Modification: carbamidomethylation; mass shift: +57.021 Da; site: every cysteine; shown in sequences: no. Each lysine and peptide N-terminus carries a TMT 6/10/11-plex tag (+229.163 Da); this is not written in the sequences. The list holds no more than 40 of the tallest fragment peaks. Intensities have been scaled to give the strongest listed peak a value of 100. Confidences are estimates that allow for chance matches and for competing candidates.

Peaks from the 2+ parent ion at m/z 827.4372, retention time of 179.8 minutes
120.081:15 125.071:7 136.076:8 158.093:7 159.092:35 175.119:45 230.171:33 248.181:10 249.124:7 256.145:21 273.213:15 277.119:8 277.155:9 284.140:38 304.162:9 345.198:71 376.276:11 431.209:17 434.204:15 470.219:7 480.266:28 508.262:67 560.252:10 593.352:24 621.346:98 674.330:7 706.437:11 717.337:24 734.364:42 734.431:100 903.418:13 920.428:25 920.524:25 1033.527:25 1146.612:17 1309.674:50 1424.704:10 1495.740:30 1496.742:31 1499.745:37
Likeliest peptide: DYLIWPWFER (good, 85%); alternatively DYLLWPWFER (speculative, 10%)
The sequence fits with Ile and with Leu.
Modified residues: only the fixed ones | Monoisotopic mass: 1652.8554 Da | Mass error: +2.7 ppm | Share of listed intensity explained: 80% | Cleavages seen: 7 of 9 | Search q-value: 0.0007 | Neutral mass: 1652.860 Da | Specificity: one end was not made by the enzyme | Order not fixed by the main ion series: P6-F8
Assigned peaks for the leading candidate:
| m/z | ion |
|---|---|
| 120.08 | immonium F |
| 136.08 | immonium Y |
| 158.09 | y1-NH3 |
| 159.09 | immonium W |
| 175.12 | y1 |
| 230.17 | tag ion |
| 249.12 | int FE-CO |
| 256.15 | int WP-CO |
| 277.12 | int FE |
| 277.16 | int YL |
| 284.14 | int WP |
| 304.16 | y2 |
| 345.20 | b1 |
| 431.21 | int PWF |
| 434.20 | y3-NH3 |
| 470.22 | int WPW |
| 480.27 | a2 |
| 508.26 | b2 |
| 560.25 | int PWFE |
| 593.35 | a3 |
| 621.35 | b3 |
| 706.44 | a4 |
| 717.34 | y5-NH3 |
| 734.36 | y5 |
| 734.43 | b4 |
| 903.42 | y6-NH3 |
| 1033.53 | y7 |
| 1146.61 | y8 |
| 1309.67 | y9 |

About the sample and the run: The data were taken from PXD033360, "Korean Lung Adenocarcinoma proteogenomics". Organism of origin: Homo sapiens. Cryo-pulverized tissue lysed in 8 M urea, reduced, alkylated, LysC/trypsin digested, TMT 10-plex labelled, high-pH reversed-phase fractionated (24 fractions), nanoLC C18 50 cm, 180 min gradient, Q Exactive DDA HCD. Sample details: material: lung tissue; clinical group: never-smoker lung adenocarcinoma without EGFR or ALK alteration; extract: tryptic peptides, high-pH reversed-phase fraction, global proteome; fraction: 19. The digesting enzyme was trypsin. Spectra from Q Exactive, fragmentation method HCD.